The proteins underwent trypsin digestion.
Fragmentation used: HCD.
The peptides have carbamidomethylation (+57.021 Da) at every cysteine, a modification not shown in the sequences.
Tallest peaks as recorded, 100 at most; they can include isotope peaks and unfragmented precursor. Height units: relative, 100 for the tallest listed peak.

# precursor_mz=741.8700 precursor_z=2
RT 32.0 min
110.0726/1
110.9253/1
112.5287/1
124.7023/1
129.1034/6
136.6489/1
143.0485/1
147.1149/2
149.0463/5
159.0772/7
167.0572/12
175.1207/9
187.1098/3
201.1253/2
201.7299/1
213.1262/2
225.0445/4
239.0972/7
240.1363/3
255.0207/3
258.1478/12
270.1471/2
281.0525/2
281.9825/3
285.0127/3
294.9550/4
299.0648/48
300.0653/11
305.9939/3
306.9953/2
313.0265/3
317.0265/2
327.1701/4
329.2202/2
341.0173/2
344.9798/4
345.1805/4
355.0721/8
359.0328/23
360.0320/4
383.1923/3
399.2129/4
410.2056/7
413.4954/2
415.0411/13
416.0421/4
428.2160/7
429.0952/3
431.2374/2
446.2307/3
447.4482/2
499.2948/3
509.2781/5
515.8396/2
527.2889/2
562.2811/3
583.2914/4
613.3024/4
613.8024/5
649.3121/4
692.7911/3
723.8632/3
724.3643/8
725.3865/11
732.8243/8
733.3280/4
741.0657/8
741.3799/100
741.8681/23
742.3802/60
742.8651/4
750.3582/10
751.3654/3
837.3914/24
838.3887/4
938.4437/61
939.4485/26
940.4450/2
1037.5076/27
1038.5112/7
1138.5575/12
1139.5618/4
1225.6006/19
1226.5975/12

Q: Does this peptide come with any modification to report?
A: No.

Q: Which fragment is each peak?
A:
| m/z | ion |
|---|---|
| 175.1207 | y1 |
| 399.2129 | y3 |
| 562.2811 | y4 |
| 649.3121 | y5 |
| 750.3582 | y6 |
| 837.3914 | y7 |
| 938.4437 | y8 |
| 1037.5076 | y9 |
| 1138.5575 | y10 |
| 1225.6006 | y11 |
| 613.3024 | y11++ |
| 159.0772 | b2 |
| 258.1478 | b3 |
| 345.1805 | b4 |
| 446.2307 | b5 |
| 240.1363 | b3-H2O |
| 327.1701 | b4-H2O |
| 428.2160 | b5-H2O |
| 527.2889 | b6-H2O |
| 741.8681 | precursor++ |
| 187.1098 | int VS |
| 201.1253 | int TV |
| 110.0726 | imm(H) |
| 613.8024 | y11++ isotope |
| 751.3654 | y6 isotope |
| 838.3887 | y7 isotope |
| 939.4485 | y8 isotope |
| 940.4450 | y8 2nd isotope |
| 1038.5112 | y9 isotope |
| 1139.5618 | y10 isotope |
| 1226.5975 | y11 isotope |

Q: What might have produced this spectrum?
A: TGVSTVTSTSYSHR
Certainty: very high

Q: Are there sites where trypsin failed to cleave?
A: No site was missed.

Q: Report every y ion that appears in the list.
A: y1, y3, y4, y5, y6, y7, y8, y9, y10 and y11.

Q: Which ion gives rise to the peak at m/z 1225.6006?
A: m/z 1225.6006 is labelled y11, which refers to the last 11 residues (STVTSTSYSHR), charge 1+.